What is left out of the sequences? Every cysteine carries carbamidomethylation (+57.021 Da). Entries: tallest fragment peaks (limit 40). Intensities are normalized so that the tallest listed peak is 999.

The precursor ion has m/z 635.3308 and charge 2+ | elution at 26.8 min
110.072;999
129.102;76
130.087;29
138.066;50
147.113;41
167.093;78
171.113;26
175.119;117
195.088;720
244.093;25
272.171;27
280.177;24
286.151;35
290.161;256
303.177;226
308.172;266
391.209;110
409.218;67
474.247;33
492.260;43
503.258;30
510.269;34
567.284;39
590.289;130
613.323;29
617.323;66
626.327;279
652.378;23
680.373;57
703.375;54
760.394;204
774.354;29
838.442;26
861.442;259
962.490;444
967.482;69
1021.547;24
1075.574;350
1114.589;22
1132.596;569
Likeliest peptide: HGLTTGISAEQR - 99%
Elemental formula: C52H88N18O19 | Calculated mass: 1268.6473 Da | Precursor error: -0.2 ppm | Share of listed intensity explained: 93% | Cleavages seen: 11 of 11 | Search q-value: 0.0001
Fragment annotation:
110.072;999 imm H
129.102;76 unassigned
130.087;29 unassigned
138.066;50 unassigned
147.113;41 unassigned
167.093;78 a2
171.113;26 internal GL
175.119;117 y1
195.088;720 b2
244.093;25 unassigned
272.171;27 unassigned
280.177;24 a3
286.151;35 y2-NH3
290.161;256 b3-H2O
303.177;226 y2
308.172;266 b3
391.209;110 b4-H2O
409.218;67 b4
474.247;33 unassigned
492.260;43 b5-H2O
503.258;30 y4
510.269;34 b5
567.284;39 b6
590.289;130 y5
613.323;29 unassigned
617.323;66 unassigned
626.327;279 precursor-H2O 2+
652.378;23 a7
680.373;57 b7
703.375;54 y6
760.394;204 y7
774.354;29 unassigned
838.442;26 b9
861.442;259 y8
962.490;444 y9
967.482;69 b10
1021.547;24 unassigned
1075.574;350 y10
1114.589;22 y11-H2O
1132.596;569 y11

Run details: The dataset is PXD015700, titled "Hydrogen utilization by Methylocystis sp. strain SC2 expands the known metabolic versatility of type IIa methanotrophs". The sample was taken from Methylocystis hydrogenophila. Conditions of this sample: strain: SC2; material: cells. The peptides come from proteins digested with trypsin. Instrument: Q Exactive.